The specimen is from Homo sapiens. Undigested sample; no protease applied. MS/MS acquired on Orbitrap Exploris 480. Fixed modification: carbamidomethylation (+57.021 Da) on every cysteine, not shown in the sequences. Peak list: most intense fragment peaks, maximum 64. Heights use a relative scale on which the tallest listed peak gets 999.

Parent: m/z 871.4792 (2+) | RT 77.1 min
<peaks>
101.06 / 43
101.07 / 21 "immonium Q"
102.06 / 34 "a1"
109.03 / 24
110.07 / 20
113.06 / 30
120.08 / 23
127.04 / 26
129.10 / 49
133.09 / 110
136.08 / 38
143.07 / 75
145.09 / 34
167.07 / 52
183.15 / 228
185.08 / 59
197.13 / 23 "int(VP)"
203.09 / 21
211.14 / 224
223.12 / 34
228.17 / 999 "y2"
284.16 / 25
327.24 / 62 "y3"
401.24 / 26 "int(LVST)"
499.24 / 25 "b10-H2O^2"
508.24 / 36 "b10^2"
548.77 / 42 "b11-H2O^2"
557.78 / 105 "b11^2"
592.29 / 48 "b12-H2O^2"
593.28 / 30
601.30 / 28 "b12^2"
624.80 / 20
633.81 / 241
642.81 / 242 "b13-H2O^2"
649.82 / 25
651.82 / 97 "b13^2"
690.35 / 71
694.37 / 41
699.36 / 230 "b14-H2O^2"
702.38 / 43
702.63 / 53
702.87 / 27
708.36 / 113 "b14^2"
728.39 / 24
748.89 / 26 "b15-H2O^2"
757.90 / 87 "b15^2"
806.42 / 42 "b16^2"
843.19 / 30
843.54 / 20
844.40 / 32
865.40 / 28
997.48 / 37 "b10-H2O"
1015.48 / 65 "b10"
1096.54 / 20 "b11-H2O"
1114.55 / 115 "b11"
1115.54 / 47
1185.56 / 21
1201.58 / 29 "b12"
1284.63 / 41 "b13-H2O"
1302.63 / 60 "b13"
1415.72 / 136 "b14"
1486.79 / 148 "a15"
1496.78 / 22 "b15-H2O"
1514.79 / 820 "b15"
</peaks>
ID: EEQGGSSRALVSTLVPL-[-0.9840]
Confidence: highly likely, 90%
Bond coverage: 7 of 16
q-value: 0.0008
Protein's organism: Homo sapiens
Measured neutral mass: 1740.944 Da
Order taken from the database: E1-L10